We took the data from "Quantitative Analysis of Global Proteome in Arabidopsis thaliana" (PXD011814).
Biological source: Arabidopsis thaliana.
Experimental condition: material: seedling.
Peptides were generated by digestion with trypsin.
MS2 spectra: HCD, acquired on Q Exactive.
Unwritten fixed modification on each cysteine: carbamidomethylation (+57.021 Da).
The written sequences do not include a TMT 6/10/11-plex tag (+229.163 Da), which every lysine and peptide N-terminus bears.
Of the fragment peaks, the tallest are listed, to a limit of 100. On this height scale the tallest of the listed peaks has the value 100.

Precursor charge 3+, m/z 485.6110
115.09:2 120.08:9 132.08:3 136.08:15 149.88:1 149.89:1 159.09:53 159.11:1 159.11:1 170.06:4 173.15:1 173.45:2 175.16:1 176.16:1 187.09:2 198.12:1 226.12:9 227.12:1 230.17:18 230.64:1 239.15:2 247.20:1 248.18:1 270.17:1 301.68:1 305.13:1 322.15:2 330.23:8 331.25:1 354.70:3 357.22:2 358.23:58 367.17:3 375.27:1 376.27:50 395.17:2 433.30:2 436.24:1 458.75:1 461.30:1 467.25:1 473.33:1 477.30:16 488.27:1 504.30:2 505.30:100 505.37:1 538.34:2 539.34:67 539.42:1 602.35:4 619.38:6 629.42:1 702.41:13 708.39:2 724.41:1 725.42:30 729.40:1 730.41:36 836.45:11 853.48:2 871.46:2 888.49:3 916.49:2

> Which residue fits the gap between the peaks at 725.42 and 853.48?
gap=128.06; residue=glutamine (Q); residue mass=128.06

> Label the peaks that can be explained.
{"y1": 376.27, "y2": 539.34, "y2²⁺": 270.17, "y3": 725.42, "y4": 853.48, "b1": 358.23, "b2": 505.30, "b3": 602.35, "b4": 730.41, "b5": 916.49, "y3-NH3": 708.39, "y3-NH3²⁺": 354.70, "y4-NH3": 836.45, "b2-NH3": 488.27, "a1": 330.23, "a2": 477.30, "a4": 702.41, "a5": 888.49, "internal-PQ-CO": 198.12, "internal-PQ": 226.12, "imm. F": 120.08, "imm. Y": 136.08, "imm. W": 159.09, "whole tag": 230.17}

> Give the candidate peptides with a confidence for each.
{"QFPQWYK": "99%"}

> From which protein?
Monodehydroascorbate reductase 2 (MDAR2, Q93WJ8), residues 78 to 84 (other genes whose proteins hold it: 2).

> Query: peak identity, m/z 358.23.
At m/z 358.23: b1, corresponding to the first residue (Q), charge 1+.